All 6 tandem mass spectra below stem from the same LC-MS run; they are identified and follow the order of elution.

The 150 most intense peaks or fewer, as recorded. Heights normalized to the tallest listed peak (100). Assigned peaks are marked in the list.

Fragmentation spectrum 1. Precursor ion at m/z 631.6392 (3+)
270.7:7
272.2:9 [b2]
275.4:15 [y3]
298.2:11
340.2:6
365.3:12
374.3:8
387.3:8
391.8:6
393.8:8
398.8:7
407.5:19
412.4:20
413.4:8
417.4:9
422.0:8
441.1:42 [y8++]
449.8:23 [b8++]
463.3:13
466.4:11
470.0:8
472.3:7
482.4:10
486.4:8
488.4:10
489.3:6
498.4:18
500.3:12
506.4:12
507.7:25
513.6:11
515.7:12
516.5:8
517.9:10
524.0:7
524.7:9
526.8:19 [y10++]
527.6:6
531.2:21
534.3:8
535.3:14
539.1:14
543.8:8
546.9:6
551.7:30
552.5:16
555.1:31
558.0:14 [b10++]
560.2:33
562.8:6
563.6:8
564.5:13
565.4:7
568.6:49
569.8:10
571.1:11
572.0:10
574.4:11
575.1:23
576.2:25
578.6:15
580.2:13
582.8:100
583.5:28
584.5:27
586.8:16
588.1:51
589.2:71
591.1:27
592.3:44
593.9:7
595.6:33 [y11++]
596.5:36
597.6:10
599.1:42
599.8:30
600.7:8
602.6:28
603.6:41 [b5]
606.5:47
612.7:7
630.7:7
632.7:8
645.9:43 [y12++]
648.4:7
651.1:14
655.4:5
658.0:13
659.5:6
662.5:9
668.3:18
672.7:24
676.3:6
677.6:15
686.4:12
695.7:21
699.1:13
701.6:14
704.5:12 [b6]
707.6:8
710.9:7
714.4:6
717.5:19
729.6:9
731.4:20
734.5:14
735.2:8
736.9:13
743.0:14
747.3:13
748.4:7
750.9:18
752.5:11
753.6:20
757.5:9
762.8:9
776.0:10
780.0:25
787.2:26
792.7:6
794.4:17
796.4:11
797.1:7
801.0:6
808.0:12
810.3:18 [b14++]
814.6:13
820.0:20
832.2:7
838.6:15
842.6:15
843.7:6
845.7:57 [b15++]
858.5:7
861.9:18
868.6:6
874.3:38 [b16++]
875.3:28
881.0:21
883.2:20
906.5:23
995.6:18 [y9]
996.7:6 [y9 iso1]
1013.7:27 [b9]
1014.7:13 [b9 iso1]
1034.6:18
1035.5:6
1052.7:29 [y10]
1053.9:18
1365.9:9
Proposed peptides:
- RDLMSTHGDTGRQYAGK (very strong, 99%)
Elemental formula: C77H125N27O27S; Intensity explained: 18%

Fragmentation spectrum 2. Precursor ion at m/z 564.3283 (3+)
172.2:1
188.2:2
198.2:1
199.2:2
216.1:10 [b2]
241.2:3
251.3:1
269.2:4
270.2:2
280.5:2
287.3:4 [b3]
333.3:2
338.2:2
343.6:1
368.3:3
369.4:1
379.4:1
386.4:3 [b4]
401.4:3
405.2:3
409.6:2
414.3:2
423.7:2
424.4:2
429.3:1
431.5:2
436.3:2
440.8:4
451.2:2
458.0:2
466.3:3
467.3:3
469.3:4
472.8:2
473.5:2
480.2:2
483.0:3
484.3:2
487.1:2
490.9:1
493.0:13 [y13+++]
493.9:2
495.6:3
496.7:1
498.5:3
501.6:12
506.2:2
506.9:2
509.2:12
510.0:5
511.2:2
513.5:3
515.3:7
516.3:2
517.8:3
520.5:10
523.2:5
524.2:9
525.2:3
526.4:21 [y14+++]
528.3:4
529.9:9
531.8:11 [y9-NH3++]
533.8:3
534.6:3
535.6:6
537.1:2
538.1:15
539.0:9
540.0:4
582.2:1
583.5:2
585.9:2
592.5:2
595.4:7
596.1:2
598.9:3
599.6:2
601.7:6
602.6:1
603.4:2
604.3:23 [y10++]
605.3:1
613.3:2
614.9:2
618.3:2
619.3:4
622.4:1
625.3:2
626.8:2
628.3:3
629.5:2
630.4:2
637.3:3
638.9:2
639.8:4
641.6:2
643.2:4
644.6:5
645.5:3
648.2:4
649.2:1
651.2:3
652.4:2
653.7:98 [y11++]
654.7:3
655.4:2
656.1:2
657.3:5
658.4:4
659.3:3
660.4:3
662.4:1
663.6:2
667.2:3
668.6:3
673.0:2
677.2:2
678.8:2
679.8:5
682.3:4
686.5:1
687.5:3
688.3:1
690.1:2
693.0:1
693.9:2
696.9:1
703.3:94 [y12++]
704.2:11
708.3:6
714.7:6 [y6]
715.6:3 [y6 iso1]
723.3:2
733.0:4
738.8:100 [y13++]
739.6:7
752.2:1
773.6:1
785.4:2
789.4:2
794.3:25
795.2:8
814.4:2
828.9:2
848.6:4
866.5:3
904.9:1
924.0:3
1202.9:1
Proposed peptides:
- NTAVVQNHLLQGLKR (very strong, 99%)
Elemental formula: C73H127N25O21; Intensity explained: 46%; Protein's organism: Haloferax volcanii

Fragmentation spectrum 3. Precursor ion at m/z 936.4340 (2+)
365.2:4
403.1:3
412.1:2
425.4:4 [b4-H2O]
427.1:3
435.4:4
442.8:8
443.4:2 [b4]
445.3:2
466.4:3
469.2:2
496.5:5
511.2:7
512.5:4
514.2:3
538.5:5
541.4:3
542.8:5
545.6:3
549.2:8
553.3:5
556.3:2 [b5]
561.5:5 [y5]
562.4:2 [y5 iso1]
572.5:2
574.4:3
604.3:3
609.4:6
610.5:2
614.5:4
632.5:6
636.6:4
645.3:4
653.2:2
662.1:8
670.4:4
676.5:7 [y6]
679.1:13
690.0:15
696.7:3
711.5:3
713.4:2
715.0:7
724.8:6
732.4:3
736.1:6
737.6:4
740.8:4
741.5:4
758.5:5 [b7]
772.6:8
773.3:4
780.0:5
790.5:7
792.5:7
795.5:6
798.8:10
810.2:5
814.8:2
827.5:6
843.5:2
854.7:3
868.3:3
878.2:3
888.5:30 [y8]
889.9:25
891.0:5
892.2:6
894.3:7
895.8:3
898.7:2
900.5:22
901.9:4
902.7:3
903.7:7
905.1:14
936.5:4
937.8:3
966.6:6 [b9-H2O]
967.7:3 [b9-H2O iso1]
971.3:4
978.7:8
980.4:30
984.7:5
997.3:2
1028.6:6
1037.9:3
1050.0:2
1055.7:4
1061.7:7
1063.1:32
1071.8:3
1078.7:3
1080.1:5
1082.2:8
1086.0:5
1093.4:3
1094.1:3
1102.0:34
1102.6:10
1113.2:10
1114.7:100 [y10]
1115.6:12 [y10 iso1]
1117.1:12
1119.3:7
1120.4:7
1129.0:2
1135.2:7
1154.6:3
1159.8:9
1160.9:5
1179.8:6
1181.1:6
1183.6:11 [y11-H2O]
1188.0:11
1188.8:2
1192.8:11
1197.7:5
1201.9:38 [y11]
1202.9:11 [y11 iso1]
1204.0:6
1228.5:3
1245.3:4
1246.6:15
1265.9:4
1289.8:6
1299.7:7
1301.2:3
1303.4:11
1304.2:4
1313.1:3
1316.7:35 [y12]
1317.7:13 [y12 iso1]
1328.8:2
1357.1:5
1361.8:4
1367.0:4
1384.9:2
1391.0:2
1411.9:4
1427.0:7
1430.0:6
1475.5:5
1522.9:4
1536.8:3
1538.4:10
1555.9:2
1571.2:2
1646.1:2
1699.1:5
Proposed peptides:
- EALEIDSPEPDDGMVVR (very strong, 99%)
Elemental formula: C78H126N20O31S; Intensity explained: 27%

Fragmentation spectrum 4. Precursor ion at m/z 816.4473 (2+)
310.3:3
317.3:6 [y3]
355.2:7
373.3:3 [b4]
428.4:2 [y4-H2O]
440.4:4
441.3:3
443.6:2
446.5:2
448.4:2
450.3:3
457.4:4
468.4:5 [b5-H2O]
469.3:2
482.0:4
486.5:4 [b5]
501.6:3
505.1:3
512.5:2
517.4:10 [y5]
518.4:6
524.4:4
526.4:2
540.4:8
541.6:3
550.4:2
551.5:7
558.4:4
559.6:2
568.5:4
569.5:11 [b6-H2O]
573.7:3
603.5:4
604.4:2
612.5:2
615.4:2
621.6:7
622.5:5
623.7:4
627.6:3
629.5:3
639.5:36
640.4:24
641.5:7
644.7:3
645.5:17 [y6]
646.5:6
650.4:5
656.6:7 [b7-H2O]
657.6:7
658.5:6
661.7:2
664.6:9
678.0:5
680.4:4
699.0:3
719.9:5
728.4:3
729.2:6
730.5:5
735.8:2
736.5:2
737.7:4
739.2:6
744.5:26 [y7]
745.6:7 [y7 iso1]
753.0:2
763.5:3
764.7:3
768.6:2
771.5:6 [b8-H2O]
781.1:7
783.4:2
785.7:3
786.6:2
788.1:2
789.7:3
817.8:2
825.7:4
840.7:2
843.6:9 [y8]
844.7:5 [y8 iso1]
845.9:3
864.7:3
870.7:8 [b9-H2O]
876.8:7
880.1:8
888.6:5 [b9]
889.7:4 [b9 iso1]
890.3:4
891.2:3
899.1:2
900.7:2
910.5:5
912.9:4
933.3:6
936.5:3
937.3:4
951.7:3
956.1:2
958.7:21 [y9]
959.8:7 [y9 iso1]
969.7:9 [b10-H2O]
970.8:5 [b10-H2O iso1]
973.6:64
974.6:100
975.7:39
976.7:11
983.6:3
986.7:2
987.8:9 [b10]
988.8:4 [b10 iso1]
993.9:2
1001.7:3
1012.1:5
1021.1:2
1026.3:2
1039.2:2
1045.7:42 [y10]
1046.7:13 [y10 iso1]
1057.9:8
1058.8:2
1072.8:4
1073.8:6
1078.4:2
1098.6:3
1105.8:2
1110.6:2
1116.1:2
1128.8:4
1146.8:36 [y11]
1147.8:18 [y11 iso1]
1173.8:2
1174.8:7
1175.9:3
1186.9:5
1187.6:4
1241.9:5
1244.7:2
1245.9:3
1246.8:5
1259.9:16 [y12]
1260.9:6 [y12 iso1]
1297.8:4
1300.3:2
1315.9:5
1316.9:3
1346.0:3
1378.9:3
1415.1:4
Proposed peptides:
- SATLLTSDVVQAEVAK (very strong, 99%)
Elemental formula: C70H122N18O26; Intensity explained: 31%; Protein's organism: Haloferax volcanii

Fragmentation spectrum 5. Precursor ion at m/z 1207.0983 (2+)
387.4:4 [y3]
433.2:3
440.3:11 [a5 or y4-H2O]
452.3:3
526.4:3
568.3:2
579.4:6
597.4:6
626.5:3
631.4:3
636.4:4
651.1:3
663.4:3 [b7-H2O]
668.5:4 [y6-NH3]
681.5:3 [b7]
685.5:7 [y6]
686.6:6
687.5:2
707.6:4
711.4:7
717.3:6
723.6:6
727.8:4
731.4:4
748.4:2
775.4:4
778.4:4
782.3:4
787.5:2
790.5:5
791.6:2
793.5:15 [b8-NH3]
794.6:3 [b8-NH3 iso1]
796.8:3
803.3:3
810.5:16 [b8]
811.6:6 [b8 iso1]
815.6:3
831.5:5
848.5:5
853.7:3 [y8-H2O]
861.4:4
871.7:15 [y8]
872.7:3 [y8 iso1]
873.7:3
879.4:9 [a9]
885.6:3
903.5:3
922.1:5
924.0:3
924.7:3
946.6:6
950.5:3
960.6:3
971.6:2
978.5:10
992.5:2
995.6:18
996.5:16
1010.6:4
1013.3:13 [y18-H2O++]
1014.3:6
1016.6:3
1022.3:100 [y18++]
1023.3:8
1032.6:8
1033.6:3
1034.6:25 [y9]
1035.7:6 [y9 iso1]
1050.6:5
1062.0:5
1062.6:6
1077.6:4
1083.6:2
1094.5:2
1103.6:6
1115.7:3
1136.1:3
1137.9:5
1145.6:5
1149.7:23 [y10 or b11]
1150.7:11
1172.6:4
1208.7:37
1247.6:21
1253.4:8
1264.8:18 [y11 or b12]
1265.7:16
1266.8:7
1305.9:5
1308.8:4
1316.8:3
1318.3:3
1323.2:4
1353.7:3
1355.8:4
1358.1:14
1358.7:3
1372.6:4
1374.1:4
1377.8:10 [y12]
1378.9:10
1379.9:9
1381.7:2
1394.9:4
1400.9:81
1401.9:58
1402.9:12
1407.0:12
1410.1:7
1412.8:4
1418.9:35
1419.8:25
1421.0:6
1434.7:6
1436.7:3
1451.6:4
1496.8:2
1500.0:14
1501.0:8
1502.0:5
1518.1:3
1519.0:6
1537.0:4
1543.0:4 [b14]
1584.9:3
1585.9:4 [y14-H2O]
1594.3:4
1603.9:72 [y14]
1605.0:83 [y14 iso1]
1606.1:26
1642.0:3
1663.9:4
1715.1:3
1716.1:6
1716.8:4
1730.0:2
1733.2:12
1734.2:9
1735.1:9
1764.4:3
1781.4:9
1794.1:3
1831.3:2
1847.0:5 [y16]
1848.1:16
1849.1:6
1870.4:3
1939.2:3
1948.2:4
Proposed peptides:
- ALGEPVNEPELDDYGELNAVIR (very strong, 99%)
Elemental formula: C105H165N27O38; Intensity explained: 34%

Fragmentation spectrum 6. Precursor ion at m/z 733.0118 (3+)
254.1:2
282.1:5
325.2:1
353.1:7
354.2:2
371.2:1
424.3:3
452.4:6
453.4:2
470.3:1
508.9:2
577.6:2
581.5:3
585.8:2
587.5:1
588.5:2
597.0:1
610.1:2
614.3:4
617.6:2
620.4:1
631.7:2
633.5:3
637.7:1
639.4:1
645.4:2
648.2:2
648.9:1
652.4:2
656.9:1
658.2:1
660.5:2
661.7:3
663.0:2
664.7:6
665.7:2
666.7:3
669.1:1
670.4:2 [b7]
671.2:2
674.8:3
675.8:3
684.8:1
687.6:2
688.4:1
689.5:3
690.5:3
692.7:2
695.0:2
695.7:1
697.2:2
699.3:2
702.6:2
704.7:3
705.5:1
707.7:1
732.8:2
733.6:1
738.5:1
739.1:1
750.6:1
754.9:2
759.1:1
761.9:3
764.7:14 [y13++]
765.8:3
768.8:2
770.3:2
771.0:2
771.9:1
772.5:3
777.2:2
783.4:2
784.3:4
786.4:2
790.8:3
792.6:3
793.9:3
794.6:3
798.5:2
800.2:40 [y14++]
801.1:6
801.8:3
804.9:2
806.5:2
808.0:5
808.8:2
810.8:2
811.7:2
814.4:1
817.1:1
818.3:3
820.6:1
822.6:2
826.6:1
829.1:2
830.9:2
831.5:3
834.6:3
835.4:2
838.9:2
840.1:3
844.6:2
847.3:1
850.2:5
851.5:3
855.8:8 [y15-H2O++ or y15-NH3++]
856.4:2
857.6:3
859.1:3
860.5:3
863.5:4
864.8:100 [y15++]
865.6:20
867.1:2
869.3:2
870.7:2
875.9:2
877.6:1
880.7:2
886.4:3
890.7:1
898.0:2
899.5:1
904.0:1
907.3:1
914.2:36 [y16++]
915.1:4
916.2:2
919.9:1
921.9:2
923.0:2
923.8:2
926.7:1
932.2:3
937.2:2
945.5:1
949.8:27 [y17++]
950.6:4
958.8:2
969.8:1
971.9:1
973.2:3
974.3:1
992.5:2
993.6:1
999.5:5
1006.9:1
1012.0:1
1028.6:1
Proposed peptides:
- EAVAVEAAETGAEYAFEHFR (strong, 90%)
Elemental formula: C98H141N25O33; Intensity explained: 40%; Protein's organism: Haloferax volcanii

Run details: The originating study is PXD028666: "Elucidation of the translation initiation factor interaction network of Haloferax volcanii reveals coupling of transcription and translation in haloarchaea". The sample analysed here came from Haloferax volcanii. Sample details: material: cytoplasmic extract, nickel affinity eluate; extract: His6-tag co-affinity isolation, tryptic digest. The peptides come from proteins digested with trypsin. The measurements used LTQ Orbitrap Velos as the mass spectrometer and CID for fragmentation. Fragment masses are of low resolution, good to about 0.5 m/z.